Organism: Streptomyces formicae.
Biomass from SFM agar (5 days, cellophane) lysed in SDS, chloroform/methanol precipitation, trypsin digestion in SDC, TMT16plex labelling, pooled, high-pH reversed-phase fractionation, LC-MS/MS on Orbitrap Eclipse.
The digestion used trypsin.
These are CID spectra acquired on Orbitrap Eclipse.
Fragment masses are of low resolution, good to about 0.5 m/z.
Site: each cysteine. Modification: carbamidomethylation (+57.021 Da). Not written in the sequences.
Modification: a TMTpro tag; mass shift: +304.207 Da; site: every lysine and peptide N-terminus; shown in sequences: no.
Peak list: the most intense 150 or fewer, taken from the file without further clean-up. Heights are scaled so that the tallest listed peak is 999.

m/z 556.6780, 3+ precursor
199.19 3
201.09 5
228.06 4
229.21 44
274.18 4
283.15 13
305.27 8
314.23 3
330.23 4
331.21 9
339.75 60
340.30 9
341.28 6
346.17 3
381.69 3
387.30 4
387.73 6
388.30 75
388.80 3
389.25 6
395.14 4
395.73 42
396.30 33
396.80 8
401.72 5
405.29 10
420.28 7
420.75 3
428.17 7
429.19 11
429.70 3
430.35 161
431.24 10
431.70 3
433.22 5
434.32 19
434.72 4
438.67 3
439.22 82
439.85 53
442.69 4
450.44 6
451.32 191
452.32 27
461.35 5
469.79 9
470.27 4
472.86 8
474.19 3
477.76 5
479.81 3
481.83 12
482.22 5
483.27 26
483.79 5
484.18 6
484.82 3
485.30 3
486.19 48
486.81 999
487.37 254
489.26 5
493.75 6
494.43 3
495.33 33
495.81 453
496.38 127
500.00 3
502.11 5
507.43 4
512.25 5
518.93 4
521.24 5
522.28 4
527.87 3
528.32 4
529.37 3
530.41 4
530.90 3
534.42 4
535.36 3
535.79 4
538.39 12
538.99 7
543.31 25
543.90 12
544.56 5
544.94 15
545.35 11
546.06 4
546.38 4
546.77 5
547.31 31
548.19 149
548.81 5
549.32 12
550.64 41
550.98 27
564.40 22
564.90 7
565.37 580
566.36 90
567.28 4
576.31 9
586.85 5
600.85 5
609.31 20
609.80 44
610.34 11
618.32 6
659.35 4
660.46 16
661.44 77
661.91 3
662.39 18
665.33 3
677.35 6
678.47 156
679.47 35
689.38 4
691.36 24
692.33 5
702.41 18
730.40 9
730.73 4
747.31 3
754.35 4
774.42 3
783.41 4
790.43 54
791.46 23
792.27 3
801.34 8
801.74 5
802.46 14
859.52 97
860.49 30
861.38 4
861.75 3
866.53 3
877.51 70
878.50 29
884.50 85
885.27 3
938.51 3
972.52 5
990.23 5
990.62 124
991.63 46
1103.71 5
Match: TGLDVSLLNK (high)
Mods: only the fixed ones | Calculated monoisotopic mass: 1667.0115 Da | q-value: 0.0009 | Order not shown by the fragments: T1-D4
Peak assignments:
339.75 → y3++
395.73 → b5++
430.35 → b6-H2O++
439.22 → b6++
451.32 → y1
452.32 → y1 iso1
486.81 → b7-H2O++
495.81 → b7++
543.31 → b8-H2O++
565.37 → y2
566.36 → y2 iso1
661.44 → y3-NH3
678.47 → y3
679.47 → y3 iso1
691.36 → b4
692.33 → b4 iso1
790.43 → b5
859.52 → b6-H2O
860.49 → b6-H2O iso1
877.51 → b6
990.62 → b7
991.63 → b7 iso1